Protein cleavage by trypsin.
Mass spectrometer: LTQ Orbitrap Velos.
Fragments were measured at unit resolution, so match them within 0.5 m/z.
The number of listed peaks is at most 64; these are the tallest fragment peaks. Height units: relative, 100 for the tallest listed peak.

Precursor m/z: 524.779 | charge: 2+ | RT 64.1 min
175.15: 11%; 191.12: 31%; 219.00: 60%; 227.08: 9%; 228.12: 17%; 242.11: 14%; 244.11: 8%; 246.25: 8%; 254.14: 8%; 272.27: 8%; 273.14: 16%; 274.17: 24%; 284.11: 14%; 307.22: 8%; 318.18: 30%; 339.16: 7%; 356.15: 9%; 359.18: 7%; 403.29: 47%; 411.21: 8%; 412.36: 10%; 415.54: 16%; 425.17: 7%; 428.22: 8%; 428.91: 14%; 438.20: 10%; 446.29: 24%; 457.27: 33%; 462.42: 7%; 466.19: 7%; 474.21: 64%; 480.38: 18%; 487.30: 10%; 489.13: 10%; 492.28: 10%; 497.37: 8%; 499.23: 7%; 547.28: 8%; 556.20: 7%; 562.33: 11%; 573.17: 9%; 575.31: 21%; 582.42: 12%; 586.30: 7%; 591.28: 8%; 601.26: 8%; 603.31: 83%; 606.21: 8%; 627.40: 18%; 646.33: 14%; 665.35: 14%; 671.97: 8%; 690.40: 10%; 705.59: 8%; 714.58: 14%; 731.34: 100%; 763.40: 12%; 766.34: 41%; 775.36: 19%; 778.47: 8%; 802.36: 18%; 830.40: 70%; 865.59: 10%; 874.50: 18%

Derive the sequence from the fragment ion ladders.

Neutral precursor mass: 1047.543 Da, from m/z 524.779 at charge 2+.

y series (read from the C-terminus; start 19.018, water plus a proton):
y1 175.15: +156.13 = R
y2 274.17: +99.02 = V
y3 403.29: +129.12 = E
y4 474.21: +70.92 = A
y5 603.31: +129.10 = E
y6 731.34: +128.03 = K/Q
y7 830.40: +99.06 = V
Beyond the last y ion, up to the whole peptide (MH+): 218.15 = perhaps A + F, or A + M(+15.99), or M + S (order unknown)

b series, N-terminal residue first, counted from a proton (1.007):
b2 219.00: +217.99 = perhaps A + F, or A + M(+15.99), or M + S (order unknown)
b3 318.18: +99.18 = V
b4 446.29: +128.11 = K/Q
b5 575.31: +129.02 = E
b6 646.33: +71.02 = A
b7 775.36: +129.03 = E
b8 874.50: +99.14 = V
From: last b ion; to: whole peptide (MH+ - H2O); difference: 156.04 = R

Putting the steps together: {217.99}V(K/Q)EAEVR. This is not a full sequence.

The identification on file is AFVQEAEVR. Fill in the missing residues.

217.99: AF, 218.106 by calculation
The whole peptide comes to 1047.535 Da, against 1047.543 measured.

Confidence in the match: confident, 99%
Ions assigned:
175.15  y1
274.17  y2
403.29  y3
474.21  y4
603.31  y5
731.34  y6
830.40  y7
219.00  b2
318.18  b3
446.29  b4
575.31  b5
646.33  b6
775.36  b7
874.50  b8
457.27  y4-NH3
586.30  y5-NH3
428.22  b4-H2O
191.12  a2
547.28  a5